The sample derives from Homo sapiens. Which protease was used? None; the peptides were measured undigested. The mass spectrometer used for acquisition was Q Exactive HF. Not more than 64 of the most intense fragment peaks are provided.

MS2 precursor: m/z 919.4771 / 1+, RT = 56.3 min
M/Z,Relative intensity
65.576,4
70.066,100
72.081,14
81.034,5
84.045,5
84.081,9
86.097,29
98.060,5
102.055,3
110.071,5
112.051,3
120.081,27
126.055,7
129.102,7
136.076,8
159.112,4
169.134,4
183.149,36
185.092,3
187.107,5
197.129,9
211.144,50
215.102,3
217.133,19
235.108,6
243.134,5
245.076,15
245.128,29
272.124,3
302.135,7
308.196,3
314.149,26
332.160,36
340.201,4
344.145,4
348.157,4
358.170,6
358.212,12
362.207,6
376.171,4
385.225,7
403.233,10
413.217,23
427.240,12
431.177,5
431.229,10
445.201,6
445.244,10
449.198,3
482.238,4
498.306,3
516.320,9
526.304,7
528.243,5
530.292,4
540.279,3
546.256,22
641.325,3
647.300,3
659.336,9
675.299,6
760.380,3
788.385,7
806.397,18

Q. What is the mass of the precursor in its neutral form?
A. That works out to 918.470 Da: (m/z − 1.00728) × 1.

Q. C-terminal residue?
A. Leucine or isoleucine, symbol L/I.

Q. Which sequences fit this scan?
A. IPFSVDEI
Est. probability: 99%
Lower-ranked matches: none in contention

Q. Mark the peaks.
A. 70.066 is imm. P; 211.144 is b2; 332.160 is internal PFS; 183.149 is a2; 245.128 is internal PF; 86.097 is imm. L/I; 120.081 is imm. F; 314.149 is internal PFS-18; 546.256 is internal PFSVD; 217.133 is internal PF-28; 806.397 is y7; 245.076 is internal DE; 72.081 is imm. V; 358.212 is b3; 445.244 is b4; 431.229 is internal PFSV; 659.336 is b6; 788.385 is b7; 526.304 is b5-18; 302.135 is internal SVD; 235.108 is internal FS; 675.299 is internal PFSVDE; 187.107 is internal SV; 431.177 is internal SVDE; 243.134 is y2-18; 84.045 is imm. E-18; 376.171 is y3; 159.112 is internal SV-28; 344.145 is internal VDE; 215.102 is internal VD; 641.325 is b6-18; 102.055 is imm. E